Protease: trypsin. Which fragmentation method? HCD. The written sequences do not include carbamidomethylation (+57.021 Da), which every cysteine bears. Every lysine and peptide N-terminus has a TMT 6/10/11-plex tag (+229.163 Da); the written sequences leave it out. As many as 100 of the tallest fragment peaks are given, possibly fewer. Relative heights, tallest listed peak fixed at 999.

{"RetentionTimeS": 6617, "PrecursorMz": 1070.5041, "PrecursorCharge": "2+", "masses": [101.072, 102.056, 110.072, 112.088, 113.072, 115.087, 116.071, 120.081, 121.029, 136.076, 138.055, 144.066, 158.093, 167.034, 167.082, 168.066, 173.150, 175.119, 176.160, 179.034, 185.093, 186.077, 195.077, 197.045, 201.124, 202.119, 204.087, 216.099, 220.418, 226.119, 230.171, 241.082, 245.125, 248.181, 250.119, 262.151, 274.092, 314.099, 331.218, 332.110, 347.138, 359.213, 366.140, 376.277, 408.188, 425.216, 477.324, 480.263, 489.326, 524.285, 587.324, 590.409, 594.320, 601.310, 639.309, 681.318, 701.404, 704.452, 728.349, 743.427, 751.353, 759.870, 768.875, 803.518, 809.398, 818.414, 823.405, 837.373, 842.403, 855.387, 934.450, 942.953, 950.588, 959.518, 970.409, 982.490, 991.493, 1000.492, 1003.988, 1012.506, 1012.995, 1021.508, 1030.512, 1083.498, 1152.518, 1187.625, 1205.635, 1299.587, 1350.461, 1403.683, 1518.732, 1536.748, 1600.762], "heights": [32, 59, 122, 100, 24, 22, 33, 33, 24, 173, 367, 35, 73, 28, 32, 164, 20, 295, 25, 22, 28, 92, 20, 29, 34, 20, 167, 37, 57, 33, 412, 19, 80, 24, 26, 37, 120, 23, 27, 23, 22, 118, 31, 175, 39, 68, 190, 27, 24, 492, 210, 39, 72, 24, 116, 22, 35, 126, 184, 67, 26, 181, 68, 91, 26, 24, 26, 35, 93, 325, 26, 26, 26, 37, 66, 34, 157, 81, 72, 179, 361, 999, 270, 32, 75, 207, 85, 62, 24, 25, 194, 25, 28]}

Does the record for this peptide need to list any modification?
Yes: phosphorylation on S6.

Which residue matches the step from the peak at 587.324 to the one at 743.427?
The distance between the peaks is 156.103, which fits the residue mass of arginine (R), 156.101.

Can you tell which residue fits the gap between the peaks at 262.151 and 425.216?
The residue mass of tyrosine (Y) is 163.063, which matches the gap of 163.065.

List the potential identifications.
ELDRFS[+79.9663]LDSEDVYSR (confidence 99%)

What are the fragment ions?
102.056 immonium E, 112.088 immonium R-NH3, 120.081 immonium F, 136.076 immonium Y, 158.093 y1-NH3, 175.119 y1, 230.171 cleaved tag, 245.125 y2-NH3, 262.151 y2, 314.099 DSE-H2O internal, 331.218 a1, 332.110 DSE internal, 359.213 b1, 408.188 y3-NH3, 425.216 y3, 524.285 y4, 587.324 b3, 594.320 b8-H3PO4++, 639.309 y5, 728.349 y12-H3PO4++, 743.427 b4, 759.870 b11-H3PO4++, 809.398 b12-H3PO4++, 837.373 y7-H2O, 842.403 y14-H3PO4++, 855.387 y7, 934.450 b14-H3PO4++, 959.518 b6-H3PO4, 970.409 y8, 1021.508 prec-H3PO4++, 1083.498 y9, 1152.518 y10-H3PO4, 1187.625 b8-H3PO4, 1299.587 y11-H3PO4, 1518.732 b11-H3PO4

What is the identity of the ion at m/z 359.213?
m/z 359.213 is due to b1, that is, the first residue (E), charge 1+.

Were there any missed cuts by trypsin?
1, C-terminal to R4.